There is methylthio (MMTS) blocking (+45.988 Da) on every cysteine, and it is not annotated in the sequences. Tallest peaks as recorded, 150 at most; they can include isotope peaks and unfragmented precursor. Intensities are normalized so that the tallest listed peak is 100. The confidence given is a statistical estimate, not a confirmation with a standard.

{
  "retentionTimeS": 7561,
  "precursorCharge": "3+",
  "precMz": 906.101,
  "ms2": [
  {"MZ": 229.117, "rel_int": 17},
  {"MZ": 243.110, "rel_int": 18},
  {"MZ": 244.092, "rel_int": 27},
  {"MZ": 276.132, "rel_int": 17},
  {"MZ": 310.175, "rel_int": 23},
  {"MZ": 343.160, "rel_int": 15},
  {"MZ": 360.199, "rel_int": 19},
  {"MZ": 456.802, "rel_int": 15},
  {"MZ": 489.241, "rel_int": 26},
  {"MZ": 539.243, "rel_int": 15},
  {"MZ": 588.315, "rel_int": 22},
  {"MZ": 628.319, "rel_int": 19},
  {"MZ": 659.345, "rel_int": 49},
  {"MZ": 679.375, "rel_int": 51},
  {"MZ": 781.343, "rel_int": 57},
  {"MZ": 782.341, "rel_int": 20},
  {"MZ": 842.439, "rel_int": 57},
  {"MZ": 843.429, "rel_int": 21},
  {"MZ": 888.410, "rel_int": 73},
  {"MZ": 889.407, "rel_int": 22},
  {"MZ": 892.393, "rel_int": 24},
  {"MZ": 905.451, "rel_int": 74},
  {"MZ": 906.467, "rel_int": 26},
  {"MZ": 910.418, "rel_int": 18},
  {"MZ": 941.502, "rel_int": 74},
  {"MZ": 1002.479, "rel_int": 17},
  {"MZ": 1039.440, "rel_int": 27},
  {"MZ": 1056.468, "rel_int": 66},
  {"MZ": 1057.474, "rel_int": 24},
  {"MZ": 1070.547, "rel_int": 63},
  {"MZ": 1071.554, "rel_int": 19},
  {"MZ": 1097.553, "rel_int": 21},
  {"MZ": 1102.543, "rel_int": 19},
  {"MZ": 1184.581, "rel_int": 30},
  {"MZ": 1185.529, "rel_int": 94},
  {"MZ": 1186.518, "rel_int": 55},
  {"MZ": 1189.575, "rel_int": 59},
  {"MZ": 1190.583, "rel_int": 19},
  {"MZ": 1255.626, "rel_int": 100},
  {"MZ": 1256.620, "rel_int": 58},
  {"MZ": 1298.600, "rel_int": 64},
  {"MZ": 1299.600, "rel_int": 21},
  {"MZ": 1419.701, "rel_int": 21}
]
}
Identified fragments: internal VE (229.117); internal EN (244.092); internal FQ (276.132); y2 (310.175); internal VEN (343.160); y4 (539.243); b11 2+ (628.319); b6 (679.375); y6 (781.343); y6 M+1 (782.341); b7 (842.439); b8 (941.502); y8-NH3 (1039.440); y8 (1056.468); y8 M+1 (1057.474); b9 (1070.547); b9 M+1 (1071.554); b10 (1184.581); y19-NH3 2+ (1186.518); b11 (1255.626); b11 M+1 (1256.620); y10 (1298.600); y10 M+1 (1299.600)
Interpretation: ILTHDVYVENAYLEFQNQNDYK 99%
Modifications: none
Theoretical neutral mass: 2715.2817 Da
Matched intensity: 58%
Bonds covered: 11 of 21
Protein: mRNA 3'-end-processing protein RNA14 (RNA14, P25298)
Taxon: Saccharomyces cerevisiae
Precursor neutral mass: 2715.281 Da

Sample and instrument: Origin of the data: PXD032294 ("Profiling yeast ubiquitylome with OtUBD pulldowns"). The sample was taken from Saccharomyces cerevisiae. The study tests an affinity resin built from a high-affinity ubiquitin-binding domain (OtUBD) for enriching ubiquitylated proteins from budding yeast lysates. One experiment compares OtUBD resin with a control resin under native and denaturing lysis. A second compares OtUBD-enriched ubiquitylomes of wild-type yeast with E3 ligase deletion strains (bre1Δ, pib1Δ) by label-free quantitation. Sample conditions: material: whole cell lysate, affinity pulldown eluate; medium: YPD; time: mid-exponential phase. The proteins underwent trypsin digestion. Instrument for these spectra: Q Exactive.